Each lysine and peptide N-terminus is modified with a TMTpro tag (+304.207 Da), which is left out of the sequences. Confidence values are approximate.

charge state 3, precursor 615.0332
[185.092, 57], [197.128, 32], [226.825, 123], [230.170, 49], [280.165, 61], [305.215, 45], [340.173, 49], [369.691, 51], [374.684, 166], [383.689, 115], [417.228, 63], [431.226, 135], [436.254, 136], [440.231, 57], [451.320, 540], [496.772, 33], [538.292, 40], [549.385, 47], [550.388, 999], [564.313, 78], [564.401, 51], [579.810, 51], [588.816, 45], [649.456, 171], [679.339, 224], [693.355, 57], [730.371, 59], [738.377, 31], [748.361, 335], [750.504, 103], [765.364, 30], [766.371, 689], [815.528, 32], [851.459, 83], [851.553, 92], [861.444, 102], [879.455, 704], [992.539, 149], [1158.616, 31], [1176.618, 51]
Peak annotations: 451.320 = y1 +K; 550.388 = y2 +V; 649.456 = y3 +V; 750.504 = y4 +T; 851.553 = y5 +T; 436.254 = b1 +M; 564.313 = b2 +Q; 679.339 = b3 +D; 766.371 = b4 +S; 879.455 = b5 +I; 992.539 = b6 +L; 748.361 = b4-H2O; 861.444 = b5-H2O; 1176.618 = b8-H2O; 738.377 = a4; 851.459 = a5; 305.215 = whole tag
Top candidate: MQDSILTTVVK
Probability: 0.99
Modified residues: only the fixed ones; Calculated monoisotopic mass: 1842.0782 Da; Precursor error: -0.2 ppm; Explained intensity: 76%; Cleavages seen: 10 of 10; Neutral mass: 1842.078 Da

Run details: Enzymatic digestion was performed using trypsin. Recorded on Orbitrap Fusion Lumos.